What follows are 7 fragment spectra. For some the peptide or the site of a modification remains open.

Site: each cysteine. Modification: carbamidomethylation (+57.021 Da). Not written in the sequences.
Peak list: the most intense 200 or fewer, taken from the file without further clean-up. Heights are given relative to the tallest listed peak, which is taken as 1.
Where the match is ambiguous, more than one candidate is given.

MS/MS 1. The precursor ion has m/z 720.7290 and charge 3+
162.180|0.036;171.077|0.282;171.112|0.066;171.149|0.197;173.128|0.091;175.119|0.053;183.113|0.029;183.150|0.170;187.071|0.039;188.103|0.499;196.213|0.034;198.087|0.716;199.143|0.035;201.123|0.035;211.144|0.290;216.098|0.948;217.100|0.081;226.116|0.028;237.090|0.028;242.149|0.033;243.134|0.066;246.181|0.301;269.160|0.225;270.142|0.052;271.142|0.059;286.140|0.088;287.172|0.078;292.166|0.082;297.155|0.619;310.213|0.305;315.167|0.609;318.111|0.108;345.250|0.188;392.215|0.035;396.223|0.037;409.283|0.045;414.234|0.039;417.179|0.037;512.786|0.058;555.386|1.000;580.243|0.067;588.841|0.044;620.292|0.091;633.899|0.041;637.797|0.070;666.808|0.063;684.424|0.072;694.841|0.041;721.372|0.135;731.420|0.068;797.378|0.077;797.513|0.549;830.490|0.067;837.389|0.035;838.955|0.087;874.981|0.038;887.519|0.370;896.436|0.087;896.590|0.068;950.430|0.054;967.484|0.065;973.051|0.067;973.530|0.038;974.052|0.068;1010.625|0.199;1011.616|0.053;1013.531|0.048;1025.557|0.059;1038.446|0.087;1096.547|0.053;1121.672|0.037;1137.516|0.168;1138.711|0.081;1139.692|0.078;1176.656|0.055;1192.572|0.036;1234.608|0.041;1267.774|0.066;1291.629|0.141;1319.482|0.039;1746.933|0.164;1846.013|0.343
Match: NTVVADMYKQNVLEPLVVK
Posterior probability: 99%
Mods: none
Error: -0.4 ppm
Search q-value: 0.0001
Organism: Nitrososphaera viennensis
Peaks accounted for: 555.386 (y(5)), 216.098 (b(2)), 198.087 (b(2)-H2O), 297.155 (b(3)-H2O), 315.167 (b(3)), 797.513 (y(7)), 188.103 (a(2)), 1846.013 (y(16)), 310.213 (int. PLV), 246.181 (y(2)), 211.144 (int. PL), 1010.625 (y(9)), 171.149 (int. VV-CO), 345.250 (y(3)), 183.150 (int. PL-CO), 1746.933 (y(15)), 318.111 (int. ADM), 173.128 (y(3)++), 286.140 (int. VAD), 292.166 (int. YK), 217.100 (b(2) iso1), 287.172 (a(3)), 684.424 (y(6)), 973.051 (y(17)++), 171.112 (int. VA), 243.134 (int. LE), 409.283 (int. PLVV), 187.071 (int. AD), 414.234 (b(4)), 417.179 (int. VADM), 396.223 (b(4)-H2O), 201.123 (int. TV), 199.143 (int. VV), 183.113 (int. TV-H2O)

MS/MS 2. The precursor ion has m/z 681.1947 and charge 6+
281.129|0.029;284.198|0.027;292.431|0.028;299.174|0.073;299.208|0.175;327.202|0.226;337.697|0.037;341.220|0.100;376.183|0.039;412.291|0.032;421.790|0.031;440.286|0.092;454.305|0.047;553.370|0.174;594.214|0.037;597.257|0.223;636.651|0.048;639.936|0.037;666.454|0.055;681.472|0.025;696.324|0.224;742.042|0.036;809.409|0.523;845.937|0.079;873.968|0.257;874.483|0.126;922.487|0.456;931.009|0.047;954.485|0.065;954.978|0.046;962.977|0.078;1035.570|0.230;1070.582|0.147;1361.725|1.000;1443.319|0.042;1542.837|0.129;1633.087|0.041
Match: VLKNDDNDLVRHEAAFSLGQLGFSSGIKPLADAVKNDK
Posterior probability: 60%
Peaks accounted for: 873.968 (y(17)++), 1070.582 (y(10)), 1542.837 (y(15)), 845.937 (b(15)++), 962.977 (b(17)++), 376.183 (y(3)), 337.697 (y(6)++)

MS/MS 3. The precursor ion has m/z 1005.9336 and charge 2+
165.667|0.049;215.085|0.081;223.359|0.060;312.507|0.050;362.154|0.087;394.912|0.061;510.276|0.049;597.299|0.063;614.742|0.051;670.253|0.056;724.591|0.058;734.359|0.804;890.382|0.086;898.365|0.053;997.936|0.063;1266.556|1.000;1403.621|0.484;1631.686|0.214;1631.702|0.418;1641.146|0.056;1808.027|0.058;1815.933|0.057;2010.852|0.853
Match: MTFPMHGSCIDHSSFTR
Posterior probability: 90%
Mods: only the fixed ones
Error: -1.0 ppm
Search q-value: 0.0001
Organism: Nitrososphaera viennensis
Peaks accounted for: 1266.556 (y(11)), 734.359 (y(6)), 1403.621 (y(12)), 1631.702 (y(14)), 362.154 (b(3)-H2O), 215.085 (b(2)-H2O), 597.299 (y(5)), 510.276 (y(4))

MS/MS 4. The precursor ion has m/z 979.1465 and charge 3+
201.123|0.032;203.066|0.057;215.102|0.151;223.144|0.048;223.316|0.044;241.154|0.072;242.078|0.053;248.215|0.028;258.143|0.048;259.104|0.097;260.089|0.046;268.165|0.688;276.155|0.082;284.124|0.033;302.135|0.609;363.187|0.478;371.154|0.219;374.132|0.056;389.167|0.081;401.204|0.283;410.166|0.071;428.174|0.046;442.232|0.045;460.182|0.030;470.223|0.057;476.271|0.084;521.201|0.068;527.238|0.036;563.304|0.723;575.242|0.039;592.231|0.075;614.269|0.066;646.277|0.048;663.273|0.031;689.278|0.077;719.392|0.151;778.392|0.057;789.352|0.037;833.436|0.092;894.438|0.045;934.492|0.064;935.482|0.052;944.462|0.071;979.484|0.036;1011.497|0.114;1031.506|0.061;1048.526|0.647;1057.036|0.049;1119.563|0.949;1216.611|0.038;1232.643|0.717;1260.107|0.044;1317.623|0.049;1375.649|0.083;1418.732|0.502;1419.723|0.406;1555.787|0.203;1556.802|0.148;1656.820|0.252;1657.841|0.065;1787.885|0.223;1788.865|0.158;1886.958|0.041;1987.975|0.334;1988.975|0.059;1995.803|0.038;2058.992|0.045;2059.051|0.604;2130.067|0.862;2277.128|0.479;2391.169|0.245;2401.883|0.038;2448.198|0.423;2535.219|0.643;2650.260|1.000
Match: VSVDSGNFAATVMTHWLANTNGVSLSEK
Posterior probability: 99%
Mods: none
Error: -0.2 ppm
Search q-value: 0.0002
Organism: Nitrososphaera viennensis
Peaks accounted for: 2650.260 (y(25)), 1119.563 (y(11)), 2130.067 (y(20)), 563.304 (y(5)), 1232.643 (y(12)), 268.165 (b(3)-H2O), 1048.526 (y(10)), 2535.219 (y(24)), 302.135 (int. SVD), 2059.051 (y(19)), 1418.732 (y(13)), 2277.128 (y(21)), 363.187 (y(3)), 2448.198 (y(23)), 1987.975 (y(18)), 401.204 (b(4)), 1656.820 (y(15)), 2391.169 (y(22)), 1787.885 (y(16)), 1555.787 (y(14)), 719.392 (y(7)), 215.102 (int. VD), 1556.802 (y(14) iso1), 259.104 (int. SGN), 833.436 (y(8)), 476.271 (y(4)), 276.155 (y(2)), 389.167 (int. SVDS), 944.462 (b(18)++), 934.492 (y(9)), 1031.506 (y(10)-NH3), 1988.975 (y(18) iso1), 470.223 (b(5)-H2O), 203.066 (int. DS), 778.392 (y(14)++), 374.132 (int. DSGN), 242.078 (int. DSG-H2O), 1057.036 (y(20)-NH3++), 258.143 (y(2)-H2O), 260.089 (int. DSG), 894.438 (y(16)++), 1886.958 (y(17)), 789.352 (b(8)-NH3), 527.238 (b(6)-H2O), 284.124 (int. SVD-H2O), 201.123 (int. TV)

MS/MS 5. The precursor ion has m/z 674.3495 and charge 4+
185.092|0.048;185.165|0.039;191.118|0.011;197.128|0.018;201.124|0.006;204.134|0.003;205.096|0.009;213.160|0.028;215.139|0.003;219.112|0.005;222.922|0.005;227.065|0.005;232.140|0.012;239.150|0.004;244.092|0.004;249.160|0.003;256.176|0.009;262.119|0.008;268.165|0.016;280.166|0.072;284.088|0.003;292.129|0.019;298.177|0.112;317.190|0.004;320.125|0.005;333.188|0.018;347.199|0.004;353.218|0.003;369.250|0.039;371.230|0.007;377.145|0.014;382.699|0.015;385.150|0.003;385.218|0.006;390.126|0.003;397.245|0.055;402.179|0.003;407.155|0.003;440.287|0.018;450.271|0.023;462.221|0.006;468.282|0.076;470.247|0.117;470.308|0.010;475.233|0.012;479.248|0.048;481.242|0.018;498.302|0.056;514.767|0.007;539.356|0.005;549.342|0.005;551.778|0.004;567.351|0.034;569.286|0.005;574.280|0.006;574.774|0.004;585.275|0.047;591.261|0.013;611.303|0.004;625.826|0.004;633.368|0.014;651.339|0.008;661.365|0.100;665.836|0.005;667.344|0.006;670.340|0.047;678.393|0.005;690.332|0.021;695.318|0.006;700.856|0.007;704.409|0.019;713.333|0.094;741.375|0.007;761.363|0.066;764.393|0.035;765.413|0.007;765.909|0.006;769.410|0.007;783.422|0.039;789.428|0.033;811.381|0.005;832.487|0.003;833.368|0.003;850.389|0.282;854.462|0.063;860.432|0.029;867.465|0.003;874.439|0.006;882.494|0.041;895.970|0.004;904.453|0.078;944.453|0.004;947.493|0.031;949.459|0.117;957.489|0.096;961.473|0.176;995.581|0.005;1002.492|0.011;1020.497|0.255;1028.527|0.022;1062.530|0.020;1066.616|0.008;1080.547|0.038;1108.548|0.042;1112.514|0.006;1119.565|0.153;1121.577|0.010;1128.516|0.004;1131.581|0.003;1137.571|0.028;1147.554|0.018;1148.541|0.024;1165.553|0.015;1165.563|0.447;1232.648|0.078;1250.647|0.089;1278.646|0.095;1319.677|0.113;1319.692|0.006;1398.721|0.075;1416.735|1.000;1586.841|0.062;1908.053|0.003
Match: VRELYQDGFGIPSLVAVHQDHTGR
Posterior probability: 99%
Mods: none
Error: +0.6 ppm
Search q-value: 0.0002
Organism: Nitrososphaera viennensis
Peaks accounted for: 1416.735 (y(13)), 1165.563 (b(10)), 850.389 (y(7)), 1020.497 (y(9)), 961.473 (b(8)), 1119.565 (y(10)), 949.459 (y(8)), 470.247 (y(4)), 1319.677 (y(12)), 298.177 (int. IPS), 661.365 (b(5)), 1278.646 (b(11)), 713.333 (y(6)), 1250.647 (a(11)), 1232.648 (y(11)), 904.453 (b(7)), 468.282 (int. PSLVA), 1398.721 (y(13)-H2O), 280.166 (int. IPS-H2O), 1586.841 (y(15)), 498.302 (b(4)), 397.245 (int. PSLV), 185.092 (int. PS), 585.275 (y(5)), 1108.548 (b(9)), 185.165 (int. LV-CO), 1080.547 (a(9)), 567.351 (int. PSLVAV), 789.428 (b(6)), 1137.571 (a(10)), 213.160 (int. LV), 1148.541 (b(10)-NH3), 292.129 (int. YQ), 1147.554 (b(10)-H2O), 333.188 (y(3)), 481.242 (b(8)++), 268.165 (int. GIP), 377.145 (int. DGFG), 633.368 (a(5)), 475.233 (y(8)++), 232.140 (y(2)), 1002.492 (y(9)-H2O), 470.308 (a(4)), 256.176 (b(2)), 205.096 (int. GF), 651.339 (y(12)-H2O++), 262.119 (int. GFG), 765.413 (y(14)++), 371.230 (int. SLVA), 574.280 (b(10)-H2O++), 385.218 (b(3)), 201.124 (int. SL), 765.909 (y(14)++ iso1), 695.318 (y(6)-H2O), 320.125 (int. DGF), 239.150 (b(2)-NH3), 244.092 (int. QD), 551.778 (y(10)-NH3++), 895.970 (y(17)++), 944.453 (b(8)-NH3), 574.774 (b(10)-NH3++), 833.368 (y(7)-NH3), 867.465 (y(16)++), 407.155 (int. YQD)

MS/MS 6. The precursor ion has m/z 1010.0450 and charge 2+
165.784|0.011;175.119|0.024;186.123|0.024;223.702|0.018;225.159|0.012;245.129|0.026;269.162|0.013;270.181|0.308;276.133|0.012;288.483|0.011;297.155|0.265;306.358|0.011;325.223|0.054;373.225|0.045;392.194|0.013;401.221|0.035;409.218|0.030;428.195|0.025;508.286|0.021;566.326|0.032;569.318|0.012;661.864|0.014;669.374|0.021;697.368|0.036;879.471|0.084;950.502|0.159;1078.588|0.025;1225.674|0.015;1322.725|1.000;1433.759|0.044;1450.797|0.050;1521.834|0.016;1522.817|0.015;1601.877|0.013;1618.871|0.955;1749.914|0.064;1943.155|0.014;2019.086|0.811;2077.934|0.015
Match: VGIMPAQPFKAGNTVVFSR
Posterior probability: 99%
Mods: none
Error: -0.8 ppm
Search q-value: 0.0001
Organism: Nitrososphaera viennensis
Peaks accounted for: 1322.725 (y(12)), 1618.871 (y(15)), 2019.086 (p), 270.181 (b(3)), 297.155 (int. PAQ), 950.502 (y(9)), 879.471 (y(8)), 1749.914 (y(16)), 1450.797 (y(13)), 373.225 (a(4)), 1433.759 (y(13)-NH3), 697.368 (b(7)), 401.221 (b(4)), 409.218 (y(3)), 245.129 (y(2)-NH3), 1078.588 (y(10)), 428.195 (int. MPAQ), 175.119 (y(1)), 669.374 (a(7)), 508.286 (y(4)), 1521.834 (y(14)), 1225.674 (y(11)), 661.864 (y(12)++), 392.194 (y(3)-NH3), 569.318 (b(6))

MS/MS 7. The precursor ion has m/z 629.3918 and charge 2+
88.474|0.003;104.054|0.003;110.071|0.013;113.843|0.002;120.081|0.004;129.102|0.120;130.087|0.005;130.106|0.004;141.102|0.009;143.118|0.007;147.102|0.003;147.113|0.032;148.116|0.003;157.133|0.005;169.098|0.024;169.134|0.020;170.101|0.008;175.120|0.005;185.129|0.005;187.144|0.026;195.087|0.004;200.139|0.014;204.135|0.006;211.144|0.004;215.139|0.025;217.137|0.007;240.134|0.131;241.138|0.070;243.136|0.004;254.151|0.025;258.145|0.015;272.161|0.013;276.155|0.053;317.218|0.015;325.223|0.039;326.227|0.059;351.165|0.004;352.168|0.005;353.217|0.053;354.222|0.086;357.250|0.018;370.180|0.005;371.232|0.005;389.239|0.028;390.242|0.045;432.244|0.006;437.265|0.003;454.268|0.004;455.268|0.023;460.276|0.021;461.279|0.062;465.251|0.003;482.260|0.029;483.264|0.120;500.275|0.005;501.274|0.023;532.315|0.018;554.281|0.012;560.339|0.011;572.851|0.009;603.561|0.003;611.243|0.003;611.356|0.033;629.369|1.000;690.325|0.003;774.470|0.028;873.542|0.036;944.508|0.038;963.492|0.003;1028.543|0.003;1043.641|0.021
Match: LTGIVTLKDLGK
Posterior probability: 99%
Mods: none
Error: -1.1 ppm
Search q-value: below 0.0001
Organism: Nitrososphaera viennensis
Peaks accounted for: 129.102 (y(1)-H2O), 873.542 (y(8)), 147.113 (y(1)), 774.470 (y(7)), 187.144 (a(2)), 254.151 (b(3)-H2O), 215.139 (b(2)), 1043.641 (y(10)), 317.218 (y(3)), 272.161 (b(3)), 560.339 (y(5)), 572.851 (y(11)++), 432.244 (y(4)), 204.135 (y(2)), 130.087 (y(1)-NH3), 130.106 (y(1)-H2O iso1), 148.116 (y(1) iso1)

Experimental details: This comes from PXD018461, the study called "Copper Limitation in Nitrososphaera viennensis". Origin (species): Nitrososphaera viennensis EN76. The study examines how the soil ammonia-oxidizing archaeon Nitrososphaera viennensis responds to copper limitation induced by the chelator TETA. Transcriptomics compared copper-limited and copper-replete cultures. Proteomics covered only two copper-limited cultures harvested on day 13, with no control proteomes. The protein sample was treated with trypsin for digestion. Mass spectrometer used: Q Exactive Plus. Note that fragments of known charge are reported as if singly charged.